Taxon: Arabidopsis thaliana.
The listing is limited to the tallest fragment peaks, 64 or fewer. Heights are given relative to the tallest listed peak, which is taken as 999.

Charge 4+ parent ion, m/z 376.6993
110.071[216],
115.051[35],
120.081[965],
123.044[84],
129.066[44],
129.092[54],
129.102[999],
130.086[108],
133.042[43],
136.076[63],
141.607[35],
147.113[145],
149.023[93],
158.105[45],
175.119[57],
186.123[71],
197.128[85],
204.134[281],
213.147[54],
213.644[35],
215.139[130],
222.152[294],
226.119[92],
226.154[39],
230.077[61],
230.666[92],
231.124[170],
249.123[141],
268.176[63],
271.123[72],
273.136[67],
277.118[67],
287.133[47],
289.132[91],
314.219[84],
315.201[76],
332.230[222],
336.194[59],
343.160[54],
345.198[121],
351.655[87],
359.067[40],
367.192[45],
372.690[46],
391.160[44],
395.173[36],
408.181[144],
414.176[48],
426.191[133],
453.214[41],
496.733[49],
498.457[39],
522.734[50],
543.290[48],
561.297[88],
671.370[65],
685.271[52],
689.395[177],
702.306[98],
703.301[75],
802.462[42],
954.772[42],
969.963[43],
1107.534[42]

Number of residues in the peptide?
Number of residues: 13.

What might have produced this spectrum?
C[+57.0215]KHFEIGGDKKGK (high)

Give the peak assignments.
H immonium: 110.071
internal GG: 115.051
F immonium: 120.081
y1-18: 129.102
y1-17: 130.086
a1: 133.042
y1: 147.113
y3-17^2: 158.105
y2-18: 186.123
y2: 204.134
y4-17^2: 222.152
internal GGD: 230.077
y4^2: 230.666
internal FE-28: 249.123
b2-18: 271.123
internal FE: 277.118
b4^2: 287.133
b2: 289.132
y3-18: 314.219
y3-17: 315.201
y3: 332.230
y7-18^2: 336.194
internal IGGD: 343.160
y7^2: 345.198
b5^2: 351.655
internal HFE: 414.176
b3: 426.191
b9^2: 522.734
y7-18: 671.370
b5-17: 685.271
y7: 689.395
b5: 702.306
b5 M+1: 703.301
y8: 802.462

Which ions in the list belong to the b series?
b2, b3, b4, b5 and b9.

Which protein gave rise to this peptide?
Large ribosomal subunit protein eL42z/eL42y (RPL36AA, O23290), residues 88 to 100.